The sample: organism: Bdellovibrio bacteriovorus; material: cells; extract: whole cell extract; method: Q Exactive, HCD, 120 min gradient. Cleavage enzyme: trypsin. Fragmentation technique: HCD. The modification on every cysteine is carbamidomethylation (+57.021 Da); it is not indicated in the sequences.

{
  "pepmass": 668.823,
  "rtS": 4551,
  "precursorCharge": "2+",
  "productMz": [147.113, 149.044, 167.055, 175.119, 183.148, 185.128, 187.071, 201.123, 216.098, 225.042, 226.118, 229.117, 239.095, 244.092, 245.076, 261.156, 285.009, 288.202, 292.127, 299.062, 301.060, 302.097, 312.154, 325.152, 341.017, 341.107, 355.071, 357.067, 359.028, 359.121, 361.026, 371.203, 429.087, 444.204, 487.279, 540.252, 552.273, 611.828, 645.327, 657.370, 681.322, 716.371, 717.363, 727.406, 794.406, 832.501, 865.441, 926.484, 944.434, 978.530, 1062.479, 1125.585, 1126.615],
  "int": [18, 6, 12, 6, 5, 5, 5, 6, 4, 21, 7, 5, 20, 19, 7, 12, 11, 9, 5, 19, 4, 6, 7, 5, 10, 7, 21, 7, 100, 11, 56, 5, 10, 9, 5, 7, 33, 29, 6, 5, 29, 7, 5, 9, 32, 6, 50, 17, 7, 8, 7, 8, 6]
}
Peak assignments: [(147.11, "y_1"), (216.10, "a_3"), (244.09, "b_3"), (261.16, "y_2"), (302.10, "int GED"), (341.11, "b_4-H2O"), (359.12, "b_4"), (371.20, "y_3-H2O"), (552.27, "y_4"), (681.32, "y_5"), (794.41, "y_6"), (865.44, "y_7"), (978.53, "y_8")]
What it could be:
#1 GGEDLALEYQNK 0.99
Modifications: none
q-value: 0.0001